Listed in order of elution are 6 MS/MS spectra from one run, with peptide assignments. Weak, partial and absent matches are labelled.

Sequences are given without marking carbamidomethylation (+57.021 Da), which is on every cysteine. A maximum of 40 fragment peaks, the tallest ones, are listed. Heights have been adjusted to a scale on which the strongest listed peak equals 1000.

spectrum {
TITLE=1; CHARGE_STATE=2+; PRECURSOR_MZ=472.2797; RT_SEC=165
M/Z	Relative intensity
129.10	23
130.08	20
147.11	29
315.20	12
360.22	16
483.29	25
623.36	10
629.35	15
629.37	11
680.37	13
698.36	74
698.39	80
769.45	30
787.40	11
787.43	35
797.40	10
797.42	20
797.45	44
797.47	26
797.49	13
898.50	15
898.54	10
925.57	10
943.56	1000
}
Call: RASSARAPK (confidence 80%)
Measured neutral mass: 942.545 Da
Ion assignments: 129.10 y1-H2O, 130.08 y1-NH3, 147.11 y1, 315.20 y3, 629.35 b6, 629.37 y6, 698.39 y7-H2O, 787.43 y8, 797.45 b8

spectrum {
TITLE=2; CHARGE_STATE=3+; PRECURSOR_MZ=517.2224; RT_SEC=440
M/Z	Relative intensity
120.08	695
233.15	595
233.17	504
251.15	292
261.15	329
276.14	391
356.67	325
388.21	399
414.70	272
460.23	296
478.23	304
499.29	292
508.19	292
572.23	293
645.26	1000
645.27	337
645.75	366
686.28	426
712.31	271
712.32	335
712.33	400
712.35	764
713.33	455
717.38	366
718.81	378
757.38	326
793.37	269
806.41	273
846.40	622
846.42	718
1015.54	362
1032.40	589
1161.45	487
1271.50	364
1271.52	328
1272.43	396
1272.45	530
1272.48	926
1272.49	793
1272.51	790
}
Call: LFQECCPHSTDR (confidence 90%)
PTMs: only the fixed ones; Precursor error: +0.3 ppm; Taxon: Homo sapiens; Measured neutral mass: 1548.645 Da; Order not fixed by the main ion series: L1-F2, P7-H8, S9-R12
Ion assignments: 120.08 imm(F), 233.17 a2, 261.15 b2, 356.67 y6^2, 478.23 y4, 508.19 y8-NH3^2, 572.23 y9-H2O^2, 645.26 y10^2, 712.33 y6, 1032.40 y8, 1161.45 y9, 1271.50 y10-H2O, 1272.48 y10-NH3

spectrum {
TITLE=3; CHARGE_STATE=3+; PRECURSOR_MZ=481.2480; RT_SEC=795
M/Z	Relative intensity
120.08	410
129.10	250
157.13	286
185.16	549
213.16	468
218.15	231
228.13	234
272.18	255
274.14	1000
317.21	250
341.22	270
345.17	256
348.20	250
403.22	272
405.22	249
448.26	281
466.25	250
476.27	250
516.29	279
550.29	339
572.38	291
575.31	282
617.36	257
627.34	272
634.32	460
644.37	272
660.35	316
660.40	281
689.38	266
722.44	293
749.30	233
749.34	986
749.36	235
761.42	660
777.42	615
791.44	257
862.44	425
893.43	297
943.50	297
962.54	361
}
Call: VLLTFCNQYGAR (confidence 60%)
Measured neutral mass: 1440.722 Da
Ion assignments: 120.08 imm(F), 185.16 a2, 213.16 b2, 466.25 y4

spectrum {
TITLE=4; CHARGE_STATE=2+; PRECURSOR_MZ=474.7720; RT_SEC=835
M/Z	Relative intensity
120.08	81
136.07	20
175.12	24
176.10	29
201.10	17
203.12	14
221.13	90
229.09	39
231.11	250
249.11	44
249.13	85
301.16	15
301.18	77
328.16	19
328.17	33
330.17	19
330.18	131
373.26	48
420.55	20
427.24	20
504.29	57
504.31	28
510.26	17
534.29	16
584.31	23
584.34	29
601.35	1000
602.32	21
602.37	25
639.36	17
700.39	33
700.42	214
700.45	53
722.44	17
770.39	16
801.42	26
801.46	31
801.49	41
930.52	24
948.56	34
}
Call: TFVPGKGSR (confidence 85%)
PTMs: none; Precursor error: +11.1 ppm; Taxon: Homo sapiens; Measured neutral mass: 947.529 Da; Order not fixed by the main ion series: T1-F2, G5-S8
Ion assignments: 120.08 imm(F), 175.12 y1, 221.13 a2, 231.11 b2-H2O, 249.13 b2, 301.16 y3-H2O, 330.18 b3-H2O, 427.24 b4-H2O, 504.29 y5, 584.31 y6-NH3, 601.35 y6, 700.42 y7

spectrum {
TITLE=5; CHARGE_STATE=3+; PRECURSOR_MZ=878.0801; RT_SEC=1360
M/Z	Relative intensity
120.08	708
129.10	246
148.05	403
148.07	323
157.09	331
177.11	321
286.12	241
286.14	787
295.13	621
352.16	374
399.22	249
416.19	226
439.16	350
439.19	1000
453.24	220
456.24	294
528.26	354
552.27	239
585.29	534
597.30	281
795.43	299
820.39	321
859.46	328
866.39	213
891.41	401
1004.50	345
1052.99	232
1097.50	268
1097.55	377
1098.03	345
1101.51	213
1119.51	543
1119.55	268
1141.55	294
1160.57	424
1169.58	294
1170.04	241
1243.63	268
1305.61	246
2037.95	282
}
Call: GVEIEGPLSTETNWDIAHMISGFE (confidence 99%)
PTMs: none; Precursor error: +0.8 ppm; Taxon: Homo sapiens; Measured neutral mass: 2631.218 Da; Order not fixed by the main ion series: G1-E3, P7-L8, S9-N13, H18-M19, S21-G22, F23-E24
Ion assignments: 120.08 imm(F), 129.10 a2, 286.14 b3, 295.13 y2, 399.22 b4, 439.19 y4, 528.26 b5, 552.27 y5, 585.29 b6, 795.43 b8, 820.39 y7, 891.41 y8, 1004.50 y9, 1052.99 y19^2, 1097.55 b20^2, 1101.51 y10-H2O, 1119.51 y10, 1160.57 b22-H2O^2, 1169.58 b22^2, 1305.61 y11

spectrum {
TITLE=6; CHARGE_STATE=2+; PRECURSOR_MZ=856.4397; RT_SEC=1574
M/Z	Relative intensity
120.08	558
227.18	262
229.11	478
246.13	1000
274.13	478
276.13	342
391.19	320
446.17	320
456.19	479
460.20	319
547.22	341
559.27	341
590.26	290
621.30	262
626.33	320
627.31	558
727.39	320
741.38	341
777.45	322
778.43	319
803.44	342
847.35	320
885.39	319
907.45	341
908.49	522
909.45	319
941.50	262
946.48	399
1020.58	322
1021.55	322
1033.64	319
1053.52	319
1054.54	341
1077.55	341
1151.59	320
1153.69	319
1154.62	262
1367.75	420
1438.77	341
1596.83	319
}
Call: unassigned
Measured neutral mass: 1710.865 Da

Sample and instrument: Material from Homo sapiens was analysed. The study asks how the EZH2 inhibitor tazemetostat (EPZ-6438) changes the proteome of BAP1- and CDKN2A-proficient pleural mesothelioma cells grown as spheroids, and the cargo of their extracellular vesicles. Spheroids were cultured for 72 h with or without 10 µM EPZ-6438, and cell lysates and vesicles isolated by tangential flow filtration were compared by label-free proteomics. Sample details: strain: MSTO-211H; health: malignant pleural mesothelioma; material: spheroid cell lysate; treatment: EPZ-6438 (tazemetostat); dose: 10 µM; time: 72 h; setting: multicellular spheroids; method: micro-LC C18, TripleTOF 5600+, positive mode. The peptides result from digestion with trypsin.